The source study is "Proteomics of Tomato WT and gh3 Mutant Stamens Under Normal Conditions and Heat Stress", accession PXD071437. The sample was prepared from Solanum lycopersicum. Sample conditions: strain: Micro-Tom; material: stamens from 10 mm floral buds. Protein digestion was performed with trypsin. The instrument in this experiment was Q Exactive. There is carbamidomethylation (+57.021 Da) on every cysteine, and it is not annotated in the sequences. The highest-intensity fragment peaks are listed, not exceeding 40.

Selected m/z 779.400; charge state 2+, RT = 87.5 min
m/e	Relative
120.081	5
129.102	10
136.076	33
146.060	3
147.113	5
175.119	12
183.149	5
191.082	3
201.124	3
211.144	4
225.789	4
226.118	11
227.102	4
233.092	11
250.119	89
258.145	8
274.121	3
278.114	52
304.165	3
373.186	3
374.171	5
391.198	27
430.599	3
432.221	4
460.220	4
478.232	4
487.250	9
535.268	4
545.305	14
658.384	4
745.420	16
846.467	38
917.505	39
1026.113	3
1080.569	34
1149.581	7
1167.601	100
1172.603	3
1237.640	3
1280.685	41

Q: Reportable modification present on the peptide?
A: Modifications to report: none.

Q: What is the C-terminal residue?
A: Arginine (R).

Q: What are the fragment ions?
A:
  175.119 y1 +R
  304.165 y2 +E
  432.221 y3 +Q
  545.305 y4 +L
  658.384 y5 +L
  745.420 y6 +S
  846.467 y7 +T
  917.505 y8 +A
  1080.569 y9 +Y
  1167.601 y10 +S
  1280.685 y11 +I
  278.114 b2 +NY
  391.198 b3 +I
  478.232 b4 +S
  1149.581 y10-H2O
  373.186 b3-H2O
  374.171 b3-NH3
  460.220 b4-H2O
  250.119 a2
  201.124 internal IS
  136.076 immonium Y

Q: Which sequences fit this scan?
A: NYISYATSLLQER
Posterior probability: 99%

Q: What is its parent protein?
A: DNA/RNA-binding protein Alba-like domain-containing protein (A0A3Q7H2J5), residues 334 to 346.

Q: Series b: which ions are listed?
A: b2, b3 and b4.

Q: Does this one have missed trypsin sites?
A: None.

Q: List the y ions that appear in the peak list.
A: y1, y2, y3, y4, y5, y6, y7, y8, y9, y10 and y11.